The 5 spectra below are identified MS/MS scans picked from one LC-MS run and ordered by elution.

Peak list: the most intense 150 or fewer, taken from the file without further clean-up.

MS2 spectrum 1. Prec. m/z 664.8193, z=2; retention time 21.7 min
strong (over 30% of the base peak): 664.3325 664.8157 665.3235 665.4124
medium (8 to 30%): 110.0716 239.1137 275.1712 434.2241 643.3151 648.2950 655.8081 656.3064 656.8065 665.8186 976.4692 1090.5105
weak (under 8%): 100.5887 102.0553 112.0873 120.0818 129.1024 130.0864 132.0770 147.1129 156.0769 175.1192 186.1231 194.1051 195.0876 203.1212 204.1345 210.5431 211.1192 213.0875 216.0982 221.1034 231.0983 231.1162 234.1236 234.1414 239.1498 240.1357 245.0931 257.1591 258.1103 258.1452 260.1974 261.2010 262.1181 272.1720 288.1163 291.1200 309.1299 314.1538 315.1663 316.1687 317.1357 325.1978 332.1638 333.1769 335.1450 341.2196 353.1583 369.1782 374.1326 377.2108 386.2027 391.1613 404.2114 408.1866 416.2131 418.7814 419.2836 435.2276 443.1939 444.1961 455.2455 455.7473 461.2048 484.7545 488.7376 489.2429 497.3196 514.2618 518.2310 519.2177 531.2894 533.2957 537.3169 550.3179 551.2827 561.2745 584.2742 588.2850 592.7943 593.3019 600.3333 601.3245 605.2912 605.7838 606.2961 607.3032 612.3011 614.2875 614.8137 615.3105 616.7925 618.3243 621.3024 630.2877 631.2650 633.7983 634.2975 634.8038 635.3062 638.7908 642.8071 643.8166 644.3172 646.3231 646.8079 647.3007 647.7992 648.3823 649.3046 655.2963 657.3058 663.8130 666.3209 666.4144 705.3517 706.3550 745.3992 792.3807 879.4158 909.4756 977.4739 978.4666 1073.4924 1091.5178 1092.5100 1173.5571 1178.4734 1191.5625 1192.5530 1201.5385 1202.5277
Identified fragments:
377.2108,y3
531.2894,y5
618.3243,y6
705.3517,y7
792.3807,y8
879.4158,y9
976.4692,y10
488.7376,y10(2+)
1090.5105,y11
1191.5625,y12
239.1137,b2
353.1583,b3
102.0553,y1-H2O
514.2618,y5-NH3
1073.4924,y11-NH3
1173.5571,y12-H2O
221.1034,b2-H2O
335.1450,b3-H2O
391.1613,b8-NH3(2+)
518.2310,b11-H2O(2+)
211.1192,a2
655.8081,precursor-H2O(2+)
656.3064,precursor-NH3(2+)
664.8157,precursor(2+)
216.0982,internal-TN
110.0716,immonium H
112.0873,immonium R-NH3
489.2429,y10(2+)+i
656.8065,precursor-NH3(2+)+i
657.3058,precursor-NH3(2+)+2i
706.3550,y7+i
977.4739,y10+i
1091.5178,y11+i
First choice: HTNPSSSSPGTRT
Confidence in the match: 90%
Mass error: +9.3 ppm
Explained intensity: 33%
Taxon: Homo sapiens

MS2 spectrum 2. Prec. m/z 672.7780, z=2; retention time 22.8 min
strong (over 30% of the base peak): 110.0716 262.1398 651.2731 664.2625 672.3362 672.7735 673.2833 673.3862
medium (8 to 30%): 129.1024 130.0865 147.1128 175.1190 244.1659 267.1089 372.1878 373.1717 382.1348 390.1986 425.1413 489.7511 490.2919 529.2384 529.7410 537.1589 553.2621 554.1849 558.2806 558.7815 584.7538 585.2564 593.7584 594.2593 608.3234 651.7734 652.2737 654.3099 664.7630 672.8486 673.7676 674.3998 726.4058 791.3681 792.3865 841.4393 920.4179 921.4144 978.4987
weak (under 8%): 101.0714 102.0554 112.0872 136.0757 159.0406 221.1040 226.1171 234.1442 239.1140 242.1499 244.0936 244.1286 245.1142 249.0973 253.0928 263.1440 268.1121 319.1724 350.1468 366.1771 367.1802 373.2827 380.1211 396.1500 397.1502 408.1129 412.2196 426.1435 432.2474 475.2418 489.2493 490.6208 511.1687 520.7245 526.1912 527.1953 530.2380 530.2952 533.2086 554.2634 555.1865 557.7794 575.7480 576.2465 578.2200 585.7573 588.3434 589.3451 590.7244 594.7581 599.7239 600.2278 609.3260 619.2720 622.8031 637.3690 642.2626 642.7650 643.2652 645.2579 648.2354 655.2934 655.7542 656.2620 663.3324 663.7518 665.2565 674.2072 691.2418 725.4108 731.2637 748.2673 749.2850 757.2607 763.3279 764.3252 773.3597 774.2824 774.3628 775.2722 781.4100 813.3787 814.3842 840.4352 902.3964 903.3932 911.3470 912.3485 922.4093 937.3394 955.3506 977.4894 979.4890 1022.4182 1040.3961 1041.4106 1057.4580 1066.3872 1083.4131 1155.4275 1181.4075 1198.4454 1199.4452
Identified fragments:
147.1128,y1
262.1398,y2
390.1986,y3
553.2621,y4
654.3099,y5
791.3681,y6
920.4179,y7
529.2384,y8(2+)
593.7584,y9(2+)
159.0406,b1
425.1413,b3
554.1849,b4
691.2418,b5
955.3506,b7
1083.4131,b8
1198.4454,b9
599.7239,b9(2+)
129.1024,y1-H2O
130.0865,y1-NH3
244.1286,y2-H2O
245.1142,y2-NH3
372.1878,y3-H2O
373.1717,y3-NH3
773.3597,y6-H2O
902.3964,y7-H2O
520.7245,y8-NH3(2+)
584.7538,y9-H2O(2+)
774.2824,b6-H2O
937.3394,b7-H2O
1066.3872,b8-NH3
533.2086,b8-H2O(2+)
1181.4075,b9-NH3
590.7244,b9-H2O(2+)
397.1502,a3
526.1912,a4
664.2625,precursor-NH3(2+)
672.7735,precursor(2+)
221.1040,internal-HT-H2O
239.1140,internal-HT
244.0936,internal-QD
249.0973,internal-EH-H2O
267.1089,internal-EH
396.1500,internal-EHE
530.2380,internal-HTYQ
101.0714,immonium Q
102.0554,immonium E
110.0716,immonium H
136.0757,immonium Y
263.1440,y2+i
268.1121,internal-EH+i
426.1435,b3+i
527.1953,a4+i
529.7410,y8(2+)+i
554.2634,y4+i
555.1865,b4+i
585.2564,y9-H2O(2+)+i
585.7573,y9-H2O(2+)+2i
594.2593,y9(2+)+i
594.7581,y9(2+)+2i
600.2278,b9(2+)+i
664.7630,precursor-NH3(2+)+i
774.3628,y6-H2O+i
903.3932,y7-H2O+i
921.4144,y7+i
1199.4452,b9+i
First choice: (+43.01)-DEHEHTYQDK
Confidence in the match: 99%
Mass error: +2.7 ppm
Explained intensity: 48%
Taxon: Homo sapiens

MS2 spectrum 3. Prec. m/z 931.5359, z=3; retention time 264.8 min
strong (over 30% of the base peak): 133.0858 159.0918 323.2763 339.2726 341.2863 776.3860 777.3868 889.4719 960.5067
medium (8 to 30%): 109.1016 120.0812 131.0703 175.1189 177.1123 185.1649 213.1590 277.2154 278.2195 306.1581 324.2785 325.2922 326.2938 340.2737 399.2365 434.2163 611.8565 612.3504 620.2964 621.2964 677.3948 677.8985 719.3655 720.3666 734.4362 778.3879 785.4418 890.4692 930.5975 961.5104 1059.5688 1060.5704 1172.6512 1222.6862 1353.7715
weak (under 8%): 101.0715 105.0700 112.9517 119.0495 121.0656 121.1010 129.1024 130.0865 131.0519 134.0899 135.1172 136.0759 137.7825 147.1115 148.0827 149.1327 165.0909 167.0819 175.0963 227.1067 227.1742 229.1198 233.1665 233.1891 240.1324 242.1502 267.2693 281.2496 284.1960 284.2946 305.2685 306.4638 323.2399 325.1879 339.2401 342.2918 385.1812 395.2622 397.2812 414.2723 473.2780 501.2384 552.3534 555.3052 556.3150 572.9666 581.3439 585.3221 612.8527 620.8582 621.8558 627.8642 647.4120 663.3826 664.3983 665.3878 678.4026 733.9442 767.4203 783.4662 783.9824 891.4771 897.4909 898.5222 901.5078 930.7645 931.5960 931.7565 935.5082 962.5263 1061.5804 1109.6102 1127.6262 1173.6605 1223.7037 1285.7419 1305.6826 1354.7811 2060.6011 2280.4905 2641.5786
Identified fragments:
175.1189,y1
306.1581,y2
434.2163,y3
620.2964,y4
719.3655,y5
776.3860,y6
889.4719,y7
960.5067,y8
1059.5688,y9
1172.6512,y10
1285.7419,y11
242.1502,internal-AIG
284.1960,internal-LVA
397.2812,internal-ILVA
399.2365,internal-VLW
101.0715,immonium Q
159.0918,immonium W
621.2964,y4+i
720.3666,y5+i
777.3868,y6+i
778.3879,y6+2i
890.4692,y7+i
891.4771,y7+2i
961.5104,y8+i
1060.5704,y9+i
1061.5804,y9+2i
1173.6605,y10+i
First choice: (-17.03)-QRVLWWSILQTLILVAIGVWQMR
Confidence in the match: 99%
Mass error: +4.8 ppm
Explained intensity: 43%
Taxon: Homo sapiens

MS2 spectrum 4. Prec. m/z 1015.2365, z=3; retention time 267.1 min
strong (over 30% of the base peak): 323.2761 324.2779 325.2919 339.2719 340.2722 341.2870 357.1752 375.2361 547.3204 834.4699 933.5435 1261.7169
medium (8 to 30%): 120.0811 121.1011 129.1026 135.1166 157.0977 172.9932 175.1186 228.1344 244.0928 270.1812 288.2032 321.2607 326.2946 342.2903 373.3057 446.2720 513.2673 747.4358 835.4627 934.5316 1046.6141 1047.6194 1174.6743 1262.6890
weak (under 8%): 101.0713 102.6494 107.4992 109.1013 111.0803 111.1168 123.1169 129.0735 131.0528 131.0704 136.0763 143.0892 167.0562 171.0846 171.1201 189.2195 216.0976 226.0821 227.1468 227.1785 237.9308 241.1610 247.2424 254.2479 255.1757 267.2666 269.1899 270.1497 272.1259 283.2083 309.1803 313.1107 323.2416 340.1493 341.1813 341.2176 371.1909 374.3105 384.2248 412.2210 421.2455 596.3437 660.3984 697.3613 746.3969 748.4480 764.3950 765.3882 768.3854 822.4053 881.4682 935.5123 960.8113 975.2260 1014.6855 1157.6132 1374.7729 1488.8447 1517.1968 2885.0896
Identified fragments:
175.1186,y1
288.2032,y2
375.2361,y3
446.2720,y4
547.3204,y5
660.3984,y6
747.4358,y7
834.4699,y8
933.5435,y9
1046.6141,y10
1174.6743,y11
935.5123,b16(2+)
341.2176,internal-QIV
101.0713,immonium Q
136.0763,immonium Y
1047.6194,y10+i
First choice: LDIERPTYTNLNRLIGQIVSSITASLR
Confidence in the match: 90%
Mass error: +1.7 ppm
Explained intensity: 22%

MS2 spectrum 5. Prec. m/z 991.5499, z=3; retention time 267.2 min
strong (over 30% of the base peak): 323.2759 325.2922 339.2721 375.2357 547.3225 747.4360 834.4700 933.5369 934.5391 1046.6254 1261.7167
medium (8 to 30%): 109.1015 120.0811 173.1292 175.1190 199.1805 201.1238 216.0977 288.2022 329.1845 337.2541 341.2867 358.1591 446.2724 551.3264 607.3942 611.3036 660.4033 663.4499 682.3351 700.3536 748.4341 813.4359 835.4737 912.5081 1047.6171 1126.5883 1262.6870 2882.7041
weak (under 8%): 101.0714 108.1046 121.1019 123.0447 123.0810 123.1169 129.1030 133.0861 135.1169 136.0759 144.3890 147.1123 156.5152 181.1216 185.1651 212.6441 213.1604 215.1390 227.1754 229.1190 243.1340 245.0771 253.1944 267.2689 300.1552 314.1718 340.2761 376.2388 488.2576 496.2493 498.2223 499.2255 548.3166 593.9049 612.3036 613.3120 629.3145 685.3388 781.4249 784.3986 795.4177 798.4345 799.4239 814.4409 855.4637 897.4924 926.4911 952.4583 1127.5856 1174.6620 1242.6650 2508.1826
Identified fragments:
175.1190,y1
288.2022,y2
375.2357,y3
446.2724,y4
547.3225,y5
660.4033,y6
747.4360,y7
834.4700,y8
933.5369,y9
1046.6254,y10
243.1340,a2
329.1845,internal-TNL
101.0714,immonium Q
136.0759,immonium Y
376.2388,y3+i
748.4341,y7+i
835.4737,y8+i
934.5391,y9+i
First choice: (+42.01)-DIERPTYTNLNRLIGQIVSSITASLR
Confidence in the match: 90%
Mass error: +6.3 ppm
Explained intensity: 40%

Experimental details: The sample was sourced from Homo sapiens. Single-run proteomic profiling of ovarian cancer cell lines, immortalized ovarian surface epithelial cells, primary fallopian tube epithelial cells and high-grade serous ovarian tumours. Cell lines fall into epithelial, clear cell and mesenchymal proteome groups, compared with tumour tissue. Sample conditions: material: cell line; strain: SNU119. Fragmented by HCD.